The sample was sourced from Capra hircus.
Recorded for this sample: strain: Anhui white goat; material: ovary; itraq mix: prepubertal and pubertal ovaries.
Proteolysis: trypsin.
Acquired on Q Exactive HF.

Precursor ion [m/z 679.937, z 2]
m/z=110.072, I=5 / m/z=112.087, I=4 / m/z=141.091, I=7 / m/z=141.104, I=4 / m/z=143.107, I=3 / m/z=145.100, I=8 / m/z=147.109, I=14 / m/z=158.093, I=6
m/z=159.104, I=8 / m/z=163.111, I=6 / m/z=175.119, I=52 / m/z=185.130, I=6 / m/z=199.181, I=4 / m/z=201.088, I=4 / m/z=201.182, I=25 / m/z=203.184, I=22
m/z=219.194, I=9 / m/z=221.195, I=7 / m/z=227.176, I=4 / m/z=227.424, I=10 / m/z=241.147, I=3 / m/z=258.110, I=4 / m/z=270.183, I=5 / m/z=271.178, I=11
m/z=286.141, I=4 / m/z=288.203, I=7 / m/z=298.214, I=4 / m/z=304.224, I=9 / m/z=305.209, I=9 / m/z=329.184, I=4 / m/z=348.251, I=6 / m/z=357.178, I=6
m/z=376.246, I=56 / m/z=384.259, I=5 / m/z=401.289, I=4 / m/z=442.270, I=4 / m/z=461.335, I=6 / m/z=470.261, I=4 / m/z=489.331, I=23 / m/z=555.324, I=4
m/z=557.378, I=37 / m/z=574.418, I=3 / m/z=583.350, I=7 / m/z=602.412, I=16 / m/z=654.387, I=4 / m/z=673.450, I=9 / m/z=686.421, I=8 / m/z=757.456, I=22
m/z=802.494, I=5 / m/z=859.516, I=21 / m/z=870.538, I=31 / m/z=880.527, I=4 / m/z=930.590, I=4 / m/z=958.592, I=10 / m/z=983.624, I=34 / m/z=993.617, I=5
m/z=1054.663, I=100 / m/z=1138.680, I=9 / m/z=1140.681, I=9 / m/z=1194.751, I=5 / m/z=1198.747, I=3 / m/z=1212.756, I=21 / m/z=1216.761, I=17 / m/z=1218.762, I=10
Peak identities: 112.087 is immonium R-NH3; 158.093 is y1-NH3; 175.119 is y1; 185.130 is internal-LA; 199.181 is internal-LL-CO; 201.088 is internal-AE; 227.176 is internal-LL; 258.110 is internal-AEG; 270.183 is internal-GVI; 271.178 is y2-NH3; 286.141 is internal-EGV; 288.203 is y2; 298.214 is internal-LLA; 348.251 is a1; 357.178 is internal-AEGV; 376.246 is b1; 384.259 is y3-NH3; 401.289 is y3; 461.335 is a2; 489.331 is b2; 557.378 is y5; 574.418 is a3; 602.412 is b3; 673.450 is b4; 686.421 is y6; 757.456 is y7; 802.494 is b5; 859.516 is b6; 870.538 is y8; 930.590 is a7; 958.592 is b7; 983.624 is y9
Proposed peptide: (+304.21)-ALLAEGVILR
Posterior probability: 99%
Not ruled out: nothing close
Mods: an iTRAQ 8-plex tag on the N-terminus
Chemical formula: C55[13C]7H111N16[15N]O16
Monoisotopic mass: 1357.8600 Da
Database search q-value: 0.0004
Neutral mass: 1357.859 Da
Order not fixed by the main ion series: none